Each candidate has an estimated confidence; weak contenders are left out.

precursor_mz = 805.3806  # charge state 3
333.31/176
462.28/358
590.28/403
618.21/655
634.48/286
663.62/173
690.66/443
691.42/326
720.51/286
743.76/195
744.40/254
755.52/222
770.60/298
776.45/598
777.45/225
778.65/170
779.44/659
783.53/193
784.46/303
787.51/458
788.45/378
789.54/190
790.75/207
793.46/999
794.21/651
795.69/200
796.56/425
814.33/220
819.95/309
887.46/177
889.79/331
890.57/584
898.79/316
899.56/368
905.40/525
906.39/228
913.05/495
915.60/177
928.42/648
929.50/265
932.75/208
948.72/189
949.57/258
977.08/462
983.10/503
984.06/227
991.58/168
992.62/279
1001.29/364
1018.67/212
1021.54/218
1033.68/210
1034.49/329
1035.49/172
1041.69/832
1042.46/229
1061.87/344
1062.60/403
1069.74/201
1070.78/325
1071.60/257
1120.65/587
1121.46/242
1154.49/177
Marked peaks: y4 = 462.28 | y5 +Q = 590.28 | y6 +W = 776.45 | y7 +E = 905.40 | y8 +E = 1034.49 | y12(2+) = 743.76 | y15(2+) +PVN = 898.79 | b6 = 618.21 | b8 +PV = 814.33 | b9 +N = 928.42 | b11 +PE = 1154.49 | b12(2+) +L = 634.48 | b13(2+) +L = 690.66 | b14(2+) +E = 755.52 | b15(2+) +E = 819.95 | b16(2+) +W = 913.05 | b17(2+) +Q = 977.08 | b18(2+) +E = 1041.69 | b20(2+) +GT = 1120.65 | y7-H2O = 887.46 | y18-H2O(2+) = 1018.67 | y3 or a3 = 333.31 | y6 isotope = 777.45 | y7 isotope = 906.39 | b9 isotope = 929.50 | y8 isotope = 1035.49
Candidate: C[+57.0215]LSAGEPVNPELLEEWQEGTR 99%
Modifications: carbamidomethylation on C1; Monoisotopic mass: 2413.1220 Da; Mass error: -0.8 ppm; Neutral mass: 2413.120 Da; Residues the ladder does not order: C1-E6, P7-V8, P10-E11, G19-T20

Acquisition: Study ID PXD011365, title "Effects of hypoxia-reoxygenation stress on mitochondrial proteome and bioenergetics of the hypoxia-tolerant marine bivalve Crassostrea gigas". Organism(s): Magallana gigas. Experimental condition: material: gill mitochondria; extract: phosphoprotein-enriched mitochondrial proteins. enzyme=trypsin. Low-resolution MS/MS; allow 0.5 m/z on fragment masses.